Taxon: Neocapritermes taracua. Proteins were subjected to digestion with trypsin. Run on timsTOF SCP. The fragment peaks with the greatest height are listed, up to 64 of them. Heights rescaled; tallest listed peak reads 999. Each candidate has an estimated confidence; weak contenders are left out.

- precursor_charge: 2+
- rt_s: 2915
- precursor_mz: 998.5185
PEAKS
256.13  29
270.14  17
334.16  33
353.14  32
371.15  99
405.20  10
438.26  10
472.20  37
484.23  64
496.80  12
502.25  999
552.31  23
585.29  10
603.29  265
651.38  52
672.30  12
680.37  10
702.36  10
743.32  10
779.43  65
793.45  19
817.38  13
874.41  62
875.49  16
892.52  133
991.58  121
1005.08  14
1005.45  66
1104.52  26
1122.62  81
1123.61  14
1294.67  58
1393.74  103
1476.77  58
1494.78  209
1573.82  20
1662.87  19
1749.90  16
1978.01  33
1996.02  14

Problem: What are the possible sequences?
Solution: VPLGANVQIVMGDVTPASDL, probability 0.99

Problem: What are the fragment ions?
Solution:
256.13 → int. PAS
270.14 → int. TPA
334.16 → y3
371.15 → int. PASD
405.20 → y4
438.26 → b5
484.23 → y5-H2O
502.25 → y5
552.31 → b6
585.29 → y6-H2O
603.29 → y6
651.38 → b7
702.36 → y7
779.43 → b8
817.38 → y8
874.41 → y9
875.49 → b9-NH3
892.52 → b9
991.58 → b10
1005.45 → y10
1104.52 → y11
1122.62 → b11
1294.67 → b13
1393.74 → b14
1476.77 → b15-H2O
1494.78 → b15
1573.82 → b16-H2O
1662.87 → b17
1749.90 → b18
1996.02 → precursor

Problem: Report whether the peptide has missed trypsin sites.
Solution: Zero missed sites.

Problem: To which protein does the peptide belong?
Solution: Laccase BP76 (A0A0S3AND7), residues 522 to 541.